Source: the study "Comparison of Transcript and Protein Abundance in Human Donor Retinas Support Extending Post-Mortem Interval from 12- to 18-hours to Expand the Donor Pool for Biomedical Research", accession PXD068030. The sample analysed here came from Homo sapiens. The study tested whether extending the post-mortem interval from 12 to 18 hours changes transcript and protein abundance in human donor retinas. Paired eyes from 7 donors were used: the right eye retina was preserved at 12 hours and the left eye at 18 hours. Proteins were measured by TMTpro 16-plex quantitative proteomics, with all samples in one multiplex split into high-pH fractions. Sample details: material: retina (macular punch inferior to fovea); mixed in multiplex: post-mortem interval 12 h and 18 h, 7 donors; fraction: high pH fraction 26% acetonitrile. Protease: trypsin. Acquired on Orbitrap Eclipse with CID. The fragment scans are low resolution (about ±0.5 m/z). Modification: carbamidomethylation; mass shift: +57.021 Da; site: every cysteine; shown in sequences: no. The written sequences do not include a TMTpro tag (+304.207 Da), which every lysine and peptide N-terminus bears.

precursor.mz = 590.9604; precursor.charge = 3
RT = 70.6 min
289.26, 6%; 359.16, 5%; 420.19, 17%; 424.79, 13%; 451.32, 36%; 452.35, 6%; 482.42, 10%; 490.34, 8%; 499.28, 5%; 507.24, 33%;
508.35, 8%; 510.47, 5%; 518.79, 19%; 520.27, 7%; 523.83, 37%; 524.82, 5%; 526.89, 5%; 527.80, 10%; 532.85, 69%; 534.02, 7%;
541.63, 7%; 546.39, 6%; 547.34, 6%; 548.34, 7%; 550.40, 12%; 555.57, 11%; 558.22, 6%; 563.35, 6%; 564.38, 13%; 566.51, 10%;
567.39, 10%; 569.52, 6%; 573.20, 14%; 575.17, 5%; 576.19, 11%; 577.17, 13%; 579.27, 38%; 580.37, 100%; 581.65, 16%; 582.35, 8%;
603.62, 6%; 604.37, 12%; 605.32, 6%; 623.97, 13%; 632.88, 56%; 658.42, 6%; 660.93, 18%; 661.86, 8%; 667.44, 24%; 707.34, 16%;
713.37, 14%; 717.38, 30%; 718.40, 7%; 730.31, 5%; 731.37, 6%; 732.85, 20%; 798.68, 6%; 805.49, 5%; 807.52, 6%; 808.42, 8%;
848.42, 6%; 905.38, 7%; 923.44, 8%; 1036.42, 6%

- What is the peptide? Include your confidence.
  * SDPLMDTLSSMNR - very high

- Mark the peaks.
  289.26 y2, 420.19 y3, 424.79 b5²⁺, 482.42 b6²⁺, 507.24 y4 or b2, 518.79 y9-H2O²⁺, 523.83 b7-H2O²⁺, 527.80 y9²⁺, 532.85 b7²⁺, 577.17 y5-NH3, 580.37 b8-H2O²⁺, 604.37 b3, 623.97 b9-H2O²⁺ or y11-H2O²⁺, 632.88 y11²⁺ or b9²⁺, 667.44 b10-H2O²⁺, 707.34 y6, 717.38 b4, 718.40 b4 13C, 732.85 b11-H2O²⁺, 808.42 y7, 848.42 b5, 905.38 y8-H2O, 923.44 y8, 1036.42 y9-H2O

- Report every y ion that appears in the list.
  y2, y3, y6, y7, y8 and y9.

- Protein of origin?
  Putative E3 ubiquitin-protein ligase UBR7 (UBR7, Q8N806), residues 354 to 366.